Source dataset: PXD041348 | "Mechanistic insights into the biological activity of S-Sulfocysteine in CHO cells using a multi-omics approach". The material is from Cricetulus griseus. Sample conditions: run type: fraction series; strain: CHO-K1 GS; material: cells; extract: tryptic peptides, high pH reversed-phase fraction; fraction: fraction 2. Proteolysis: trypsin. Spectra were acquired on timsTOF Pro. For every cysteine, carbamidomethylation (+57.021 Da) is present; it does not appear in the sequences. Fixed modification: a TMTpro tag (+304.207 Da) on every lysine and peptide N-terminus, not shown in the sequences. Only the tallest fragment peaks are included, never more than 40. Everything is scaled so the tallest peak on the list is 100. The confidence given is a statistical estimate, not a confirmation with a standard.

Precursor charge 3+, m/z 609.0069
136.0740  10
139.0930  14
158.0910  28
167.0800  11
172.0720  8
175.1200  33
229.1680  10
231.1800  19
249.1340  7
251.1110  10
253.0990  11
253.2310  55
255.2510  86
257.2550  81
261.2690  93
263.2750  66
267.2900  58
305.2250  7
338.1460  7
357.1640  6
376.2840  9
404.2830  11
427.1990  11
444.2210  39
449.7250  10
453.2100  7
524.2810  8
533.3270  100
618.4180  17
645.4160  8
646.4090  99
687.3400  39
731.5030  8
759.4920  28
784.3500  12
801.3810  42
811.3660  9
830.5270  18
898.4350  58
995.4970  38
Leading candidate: VEILAPPNGSVPGDR (prob. 99%)
Formula: C74[13C]7H134N20[15N]2O25
Calculated mass: 1824.0066 Da
Intensity explained: 52%
Bonds covered: 10 of 14
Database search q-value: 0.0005
Stretches of unproven order: G9-V11, P12-D14
Fragment ions:
| m/z | ion |
|---|---|
| 158.0910 | y1-NH3 |
| 172.0720 | int. NG |
| 175.1200 | y1 |
| 376.2840 | a1 |
| 404.2830 | b1 |
| 427.1990 | y4-NH3 |
| 444.2210 | y4 |
| 449.7250 | y9++ |
| 453.2100 | int. PPNGS |
| 533.3270 | b2 |
| 618.4180 | a3 |
| 646.4090 | b3 |
| 687.3400 | y7 |
| 731.5030 | a4 |
| 759.4920 | b4 |
| 784.3500 | y8-NH3 |
| 801.3810 | y8 |
| 830.5270 | b5 |
| 898.4350 | y9 |
| 995.4970 | y10 |